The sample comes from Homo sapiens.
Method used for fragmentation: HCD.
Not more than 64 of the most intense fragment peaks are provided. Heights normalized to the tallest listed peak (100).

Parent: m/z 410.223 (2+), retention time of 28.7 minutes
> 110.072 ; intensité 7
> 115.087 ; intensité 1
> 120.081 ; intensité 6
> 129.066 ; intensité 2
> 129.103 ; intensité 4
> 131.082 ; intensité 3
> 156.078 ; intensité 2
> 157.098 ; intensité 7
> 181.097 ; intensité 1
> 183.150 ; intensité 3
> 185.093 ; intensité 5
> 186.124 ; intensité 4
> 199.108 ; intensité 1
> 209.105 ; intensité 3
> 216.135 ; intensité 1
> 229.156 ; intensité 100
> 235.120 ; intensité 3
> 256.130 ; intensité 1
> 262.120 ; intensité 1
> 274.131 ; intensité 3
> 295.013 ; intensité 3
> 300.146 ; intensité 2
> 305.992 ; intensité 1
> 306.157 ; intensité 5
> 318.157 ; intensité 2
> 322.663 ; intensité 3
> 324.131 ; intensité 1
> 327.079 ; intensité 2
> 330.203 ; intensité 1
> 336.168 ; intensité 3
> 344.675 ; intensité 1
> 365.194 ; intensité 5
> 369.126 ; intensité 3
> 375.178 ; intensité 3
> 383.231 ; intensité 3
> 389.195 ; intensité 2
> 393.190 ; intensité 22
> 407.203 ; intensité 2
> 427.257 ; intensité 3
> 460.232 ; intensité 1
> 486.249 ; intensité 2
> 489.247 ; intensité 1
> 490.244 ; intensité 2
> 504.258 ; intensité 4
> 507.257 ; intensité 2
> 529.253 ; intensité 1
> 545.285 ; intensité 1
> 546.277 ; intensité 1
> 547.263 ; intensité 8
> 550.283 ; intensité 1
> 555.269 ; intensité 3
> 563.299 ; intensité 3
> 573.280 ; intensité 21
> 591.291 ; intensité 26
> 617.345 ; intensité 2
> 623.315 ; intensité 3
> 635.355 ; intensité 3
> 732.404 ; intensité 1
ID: SPAHPTPL 99%
Modifications: none | Formula: C37H58N10O11 | Monoisotopic mass: 818.4287 Da | Source protein: Metal transporter CNNM4 (CNNM4, Q6P4Q7) | Position in protein: 652-659 | Taxon: Homo sapiens
Annotation:
* 110.07 = imm H
* 157.10 = a2
* 181.10 = internal PT-H2O
* 185.09 = b2
* 199.11 = internal PT
* 209.11 = internal AH
* 229.16 = y2
* 235.12 = internal HP
* 256.13 = b3
* 306.16 = internal PAH
* 318.16 = internal HPT-H2O
* 330.20 = y3
* 336.17 = internal HPT
* 344.68 = b7^2
* 365.19 = a4
* 375.18 = b4-H2O
* 393.19 = b4
* 407.20 = internal AHPT
* 427.26 = y4
* 490.24 = b5
* 504.26 = internal PAHPT
* 563.30 = a6
* 573.28 = b6-H2O
* 591.29 = b6
* 617.35 = y6-H2O
* 635.36 = y6
* 732.40 = y7